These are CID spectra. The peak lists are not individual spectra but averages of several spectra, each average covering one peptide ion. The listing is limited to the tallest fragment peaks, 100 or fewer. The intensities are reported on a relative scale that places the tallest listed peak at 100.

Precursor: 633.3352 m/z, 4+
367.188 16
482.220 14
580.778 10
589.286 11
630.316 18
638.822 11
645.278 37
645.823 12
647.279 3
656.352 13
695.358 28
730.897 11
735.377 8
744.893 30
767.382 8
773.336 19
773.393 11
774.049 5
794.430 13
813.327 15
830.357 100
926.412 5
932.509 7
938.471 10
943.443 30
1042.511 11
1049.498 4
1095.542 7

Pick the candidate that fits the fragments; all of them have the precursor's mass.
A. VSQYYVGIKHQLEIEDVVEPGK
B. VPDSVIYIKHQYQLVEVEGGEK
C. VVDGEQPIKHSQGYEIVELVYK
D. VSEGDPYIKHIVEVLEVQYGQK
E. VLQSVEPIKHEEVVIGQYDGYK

Answer: E (VLQSVEPIKHEEVVIGQYDGYK).

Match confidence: very high, 99%
Ion assignments: 367.188 y3 +GYK, 482.220 y4 +D, 645.278 y5 +Y, 773.336 y6 +Q, 830.357 y7 +G, 943.443 y8 +I, 1042.511 y9 +V, 1095.542 y19^2, 773.393 y20^3 +Q, 656.352 b6, 695.358 b12^2, 744.893 b13^2 +V, 794.430 b14^2 +V, 813.327 y7-NH3, 926.412 y8-NH3, 735.377 b7-H2O